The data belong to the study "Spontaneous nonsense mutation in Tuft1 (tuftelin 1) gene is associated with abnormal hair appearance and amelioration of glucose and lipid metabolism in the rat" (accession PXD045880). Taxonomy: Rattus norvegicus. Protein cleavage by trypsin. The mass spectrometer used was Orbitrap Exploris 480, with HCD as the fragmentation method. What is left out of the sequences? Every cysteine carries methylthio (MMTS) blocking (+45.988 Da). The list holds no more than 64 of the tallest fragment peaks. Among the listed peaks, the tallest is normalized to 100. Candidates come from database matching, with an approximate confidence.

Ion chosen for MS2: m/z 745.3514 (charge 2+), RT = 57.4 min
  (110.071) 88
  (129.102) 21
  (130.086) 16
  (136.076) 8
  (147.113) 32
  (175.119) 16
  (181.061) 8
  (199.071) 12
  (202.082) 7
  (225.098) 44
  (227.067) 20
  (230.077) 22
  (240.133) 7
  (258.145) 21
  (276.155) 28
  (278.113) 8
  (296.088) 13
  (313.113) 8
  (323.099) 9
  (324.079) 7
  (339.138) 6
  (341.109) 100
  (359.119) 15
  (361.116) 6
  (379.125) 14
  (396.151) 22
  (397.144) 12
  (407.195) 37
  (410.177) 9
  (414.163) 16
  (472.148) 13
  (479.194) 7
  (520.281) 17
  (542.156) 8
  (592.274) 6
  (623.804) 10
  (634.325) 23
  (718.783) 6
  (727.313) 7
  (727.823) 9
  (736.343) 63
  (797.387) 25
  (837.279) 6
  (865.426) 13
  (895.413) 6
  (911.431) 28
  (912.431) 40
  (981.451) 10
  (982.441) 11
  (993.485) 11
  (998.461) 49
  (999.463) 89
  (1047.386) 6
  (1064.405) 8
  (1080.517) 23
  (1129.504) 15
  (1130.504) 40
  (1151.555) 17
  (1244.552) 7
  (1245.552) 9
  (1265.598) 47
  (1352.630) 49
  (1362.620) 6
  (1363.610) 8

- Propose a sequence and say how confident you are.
  HSNASQSLCEIVR
Confidence in the match: 99%

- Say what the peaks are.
  y1 at 175.12, y7 at 865.43, y8 at 993.49, y9 at 1080.52, y10 at 1151.56, y11 at 1265.60, y12 at 1352.63, b2 at 225.10, b3 at 339.14, b4 at 410.18, p-H2O++ at 736.34, immonium H at 110.07

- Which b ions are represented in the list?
  b2, b3 and b4.

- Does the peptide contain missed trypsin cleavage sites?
  Zero.

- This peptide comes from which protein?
  Protein phosphatase 6, regulatory subunit 3 (Ppp6r3, A0ABK0LZ23), residues 208 to 220.

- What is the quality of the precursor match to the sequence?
  Expected m/z 745.3479; deviation +4.6 ppm.